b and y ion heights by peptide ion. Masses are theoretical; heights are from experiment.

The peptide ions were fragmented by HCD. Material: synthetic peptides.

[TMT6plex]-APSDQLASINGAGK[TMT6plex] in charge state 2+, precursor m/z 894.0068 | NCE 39
301.207 100 b1+
376.276 30 y1+
433.297 39 y2+
504.334 14 y3+
561.356 39 y4+
600.319 69 b4+
675.399 50 y5+
728.378 32 b5+
788.483 15 y6+
841.462 20 b6+
875.515 38 y7+
912.499 17 b7+
946.552 30 y8+
999.531 17 b8+
1059.636 9 y9+
1486.806 21 y13+

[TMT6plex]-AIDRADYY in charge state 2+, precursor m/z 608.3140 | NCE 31
182.081 4 y1+
301.207 4 b1+
343.213 6 b4++
345.145 4 y2+
378.732 2 b5++
414.291 4 b2+
436.245 100 b6++
517.777 8 b7++
529.318 13 b3+
687.310 10 y5+
802.337 1 y6+
915.421 3 y7+

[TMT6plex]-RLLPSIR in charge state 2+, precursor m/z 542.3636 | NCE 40
175.119 100 y1+
288.203 6 y2+
355.250 6 b4++
375.235 1 y3+
386.271 20 b1+
398.766 17 b5++
472.288 16 y4+
499.355 4 b2+
585.372 10 y5+
612.439 9 b3+
698.456 31 y6+
796.524 20 b5+

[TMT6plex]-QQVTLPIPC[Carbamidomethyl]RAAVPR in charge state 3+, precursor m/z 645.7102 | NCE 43
175.119 83 y1+
272.172 53 y2+
358.229 65 b1+
371.240 9 y3+
442.277 15 y4+
463.753 24 y8++
486.287 100 b2+
513.314 30 y5+
520.295 5 y9++
568.821 21 y10++
585.356 53 b3+
625.364 9 y11++
675.887 9 y12++
686.403 92 b4+
711.908 5 b10++
725.422 8 y13++
747.427 11 b11++
782.945 11 b12++
789.451 12 y14++
799.488 51 b5+
832.479 4 b13++
881.006 4 b14++
896.540 5 b6+
926.499 9 y8+
1009.624 6 b7+
1136.636 11 y10+

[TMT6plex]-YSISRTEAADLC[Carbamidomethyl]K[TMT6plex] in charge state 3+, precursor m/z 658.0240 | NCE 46
268.657 4 y2++
376.276 100 y1+
393.234 59 b1+
418.745 13 b5++
480.266 86 b2+
533.790 22 b7++
536.306 83 y2+
569.309 5 b8++
593.350 60 b3+
604.827 6 b9++
649.390 52 y3+
662.341 54 b10++
680.382 33 b4+
718.883 4 b11++
764.417 26 y4+
790.419 4 y12++
835.455 13 y5+
906.492 10 y6+
1035.534 3 y7+
1066.573 4 b7+
1136.582 6 y8+
1137.610 6 b8+
1323.674 13 b10+

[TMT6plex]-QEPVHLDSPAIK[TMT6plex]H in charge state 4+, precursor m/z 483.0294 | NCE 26
156.077 57 y1+
257.171 14 y2++
313.713 6 y3++
358.229 3 b1+
397.758 7 y5++
410.729 36 b5++
416.242 46 y9+++
441.274 15 y6++
449.264 1 y10+++
467.271 12 b6++
481.615 12 y11+++
487.271 26 b2+
498.787 21 y7++
513.335 22 y2+
524.785 18 b7++
555.329 38 y8++
568.301 29 b8++
584.324 4 b3+
592.014 100 b12+++
616.827 4 b9++
623.859 24 y9++
626.419 2 y3+
652.346 32 b10++
683.393 31 b4+
708.888 3 b11++
820.451 2 b5+

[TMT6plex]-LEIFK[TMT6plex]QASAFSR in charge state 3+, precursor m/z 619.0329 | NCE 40
175.119 90 y1+
262.151 12 y2+
343.254 66 b1+
409.219 11 y3+
472.297 100 b2+
480.257 13 y4+
545.357 68 b5++
562.325 18 y8++
567.289 27 y5+
585.381 55 b3+
609.387 69 b6++
635.859 38 y9++
638.326 38 y6+
644.905 36 b7++
688.421 95 b8++
692.401 41 y10++
723.940 40 b9++
732.449 32 b4+
756.922 49 y11++
766.384 37 y7+
797.474 18 b10++
840.990 50 b11++
1270.711 8 y9+

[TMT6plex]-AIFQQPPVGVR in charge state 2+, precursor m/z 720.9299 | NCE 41
175.119 46 y1+
274.187 4 y2+
301.207 100 b1+
331.209 11 y3+
414.291 67 b2+
430.277 2 y4+
527.330 11 y5+
561.360 54 b3+
624.383 63 y6+
689.418 48 b4+
752.441 9 y7+
817.477 38 b5+
880.500 12 y8+
1027.568 24 y9+
1110.651 2 b8+
1140.652 14 y10+
1167.672 1 b9+

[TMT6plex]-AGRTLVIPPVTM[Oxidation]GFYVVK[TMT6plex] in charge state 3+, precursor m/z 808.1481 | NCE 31
120.081 8 F immonium
301.207 5 b1+
308.192 3 b4++
376.276 68 y1+
414.269 11 b6++
470.811 45 b7++
475.344 63 y2+
519.337 42 b8++
567.863 17 b9++
574.413 53 y3+
595.328 5 y8++
617.398 39 b10++
667.922 31 b11++
693.389 7 y10++
728.462 2 b5+
737.476 70 y4+
741.439 24 b12++
741.915 100 y11++
769.950 27 b13++
798.457 15 y12++
827.530 12 b6+
843.484 41 b14++
884.544 17 y5+
925.016 25 b15++
940.614 94 b7+
974.550 22 b16++
1024.084 6 b17++
1088.601 11 y7+
1189.649 16 y8+
1233.788 19 b10+
1288.717 3 y9+
1334.836 6 b11+
1385.770 10 y10+
1482.823 8 y11+

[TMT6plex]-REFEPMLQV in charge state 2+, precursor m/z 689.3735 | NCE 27
246.145 12 y2+
359.229 4 y3+
396.216 6 b4++
444.742 2 b5++
510.263 14 b6++
515.314 2 b2+
566.805 32 b7++
587.322 13 y5+
630.834 100 b8++
791.425 17 b4+
1019.518 10 b6+
1132.602 19 b7+

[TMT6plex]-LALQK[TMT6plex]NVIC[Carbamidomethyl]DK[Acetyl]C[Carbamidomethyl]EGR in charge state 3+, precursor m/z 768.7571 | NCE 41
175.119 25 y1+
232.140 53 y2+
343.254 58 b1+
361.183 9 y3+
414.291 63 b2+
506.850 11 b5++
521.214 11 y4+
527.375 26 b3+
563.871 52 b6++
613.405 21 b7++
655.434 19 b4+
669.947 12 b8++
691.319 100 y5+
806.346 8 y6+
807.476 17 b10++
945.990 4 y13++
966.377 17 y7+
1079.461 19 y8+
1126.735 4 b6+
1178.529 7 y9+
1292.572 5 y10+

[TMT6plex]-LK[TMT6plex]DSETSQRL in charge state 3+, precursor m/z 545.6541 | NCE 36
132.102 4 y1+
288.203 3 y2+
343.254 8 b1+
350.760 7 b2++
408.273 100 b3++
416.262 2 y3+
451.789 8 b4++
503.294 5 y4+
516.310 31 b5++
566.834 21 b6++
604.341 12 y5+
610.350 22 b7++
646.854 17 y9++
674.380 18 b8++
733.384 5 y6+
820.416 31 y7+
935.443 3 y8+

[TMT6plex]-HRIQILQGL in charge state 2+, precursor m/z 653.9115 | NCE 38
132.102 20 y1+
189.123 11 y2+
317.182 11 y3+
367.229 9 b1+
382.740 63 b4++
430.266 4 y4+
439.282 63 b5++
495.824 83 b6++
523.330 11 b2+
559.853 100 b7++
588.364 41 b8++
636.414 4 b3+
764.473 15 b4+
784.493 2 y7+
877.557 20 b5+
940.594 9 y8+
990.641 28 b6+
1118.700 4 b7+
1175.721 2 b8+